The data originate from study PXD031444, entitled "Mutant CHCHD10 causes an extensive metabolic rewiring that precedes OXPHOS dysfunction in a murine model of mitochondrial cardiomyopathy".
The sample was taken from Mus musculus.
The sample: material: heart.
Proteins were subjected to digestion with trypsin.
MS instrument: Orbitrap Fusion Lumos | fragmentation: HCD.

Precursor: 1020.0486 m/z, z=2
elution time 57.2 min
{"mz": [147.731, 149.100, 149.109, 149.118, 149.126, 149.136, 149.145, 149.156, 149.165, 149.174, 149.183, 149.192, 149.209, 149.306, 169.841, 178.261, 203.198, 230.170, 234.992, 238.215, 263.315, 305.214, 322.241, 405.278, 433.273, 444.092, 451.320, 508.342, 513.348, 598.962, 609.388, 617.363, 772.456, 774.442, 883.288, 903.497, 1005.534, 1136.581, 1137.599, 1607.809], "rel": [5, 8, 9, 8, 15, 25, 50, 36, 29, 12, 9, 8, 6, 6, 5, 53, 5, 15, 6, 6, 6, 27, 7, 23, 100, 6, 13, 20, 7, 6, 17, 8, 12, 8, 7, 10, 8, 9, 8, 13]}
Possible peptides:
#1 [TMTpro]-QPSVTSMTMYTGK[TMTpro] [0.99]
Elemental formula: C76[13C]14H149N17[15N]4O27S2; Bonds covered: 7 of 12; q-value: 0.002; Source protein: von Willebrand factor A domain-containing protein 8 (Vwa8, Q8CC88); Protein's organism: Mus musculus
Annotated peaks:
451.32 y(1) +K[TMTpro]
508.34 y(2) +G
609.39 y(3) +T
772.46 y(4) +Y
903.50 y(5) +M
433.27 b(1) +[TMTpro]-Q
617.36 b(3) +PS
1136.58 b(8)
405.28 a(1)
305.21 intact tag